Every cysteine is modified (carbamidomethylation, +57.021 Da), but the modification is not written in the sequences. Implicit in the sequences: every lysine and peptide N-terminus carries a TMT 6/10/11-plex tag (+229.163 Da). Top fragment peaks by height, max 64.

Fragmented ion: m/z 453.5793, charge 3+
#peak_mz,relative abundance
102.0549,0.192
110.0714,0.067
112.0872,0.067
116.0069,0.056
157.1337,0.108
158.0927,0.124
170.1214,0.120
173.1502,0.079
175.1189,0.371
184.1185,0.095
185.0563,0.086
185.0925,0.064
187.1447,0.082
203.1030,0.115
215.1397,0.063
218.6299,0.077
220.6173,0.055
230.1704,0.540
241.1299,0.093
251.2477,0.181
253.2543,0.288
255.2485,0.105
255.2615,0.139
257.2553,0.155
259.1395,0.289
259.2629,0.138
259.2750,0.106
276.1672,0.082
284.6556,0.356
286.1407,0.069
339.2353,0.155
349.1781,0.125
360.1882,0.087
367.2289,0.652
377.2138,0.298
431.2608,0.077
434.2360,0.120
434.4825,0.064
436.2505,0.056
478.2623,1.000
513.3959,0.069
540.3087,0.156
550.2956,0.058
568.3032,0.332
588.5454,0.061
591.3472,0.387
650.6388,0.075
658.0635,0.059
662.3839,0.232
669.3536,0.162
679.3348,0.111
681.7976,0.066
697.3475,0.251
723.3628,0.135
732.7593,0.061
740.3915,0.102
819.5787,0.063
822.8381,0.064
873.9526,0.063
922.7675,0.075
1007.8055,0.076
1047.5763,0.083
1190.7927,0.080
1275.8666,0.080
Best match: HSNEAITTTR
Match confidence: 0.99
Modified residues: only the fixed ones | Error: +0.6 ppm | Matched intensity: 67% | Backbone bonds with an ion: 8 of 9 | Observed mass: 1357.716 Da | Residues whose order the peaks leave open: S2-N3
Peaks accounted for:
y4	478.2623
b1	367.2289
whole tag	230.1704
y5	591.3472
y1	175.1189
b3 2+	284.6556
b3	568.3032
y3	377.2138
y2-NH3	259.1395
b4	697.3475
y6	662.3839
imm. E	102.0549
a4	669.3536
a3	540.3087
a1	339.2353
b4 2+	349.1781
y1-NH3	158.0927
int TT	203.1030
b4-H2O	679.3348
b1 2+	184.1185
y3-NH3	360.1882
y2	276.1672
int IT-CO	187.1447
b2-H2O 2+	218.6299
imm. H	110.0714
imm. R-NH3	112.0872
int TT-H2O	185.0925
int IT	215.1397
b3-H2O	550.2956
b2-H2O	436.2505

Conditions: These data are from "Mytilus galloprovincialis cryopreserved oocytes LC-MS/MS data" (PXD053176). The specimen is from Mytilus galloprovincialis. Proteins were cut into peptides with trypsin. Instrument used: LTQ Orbitrap Elite.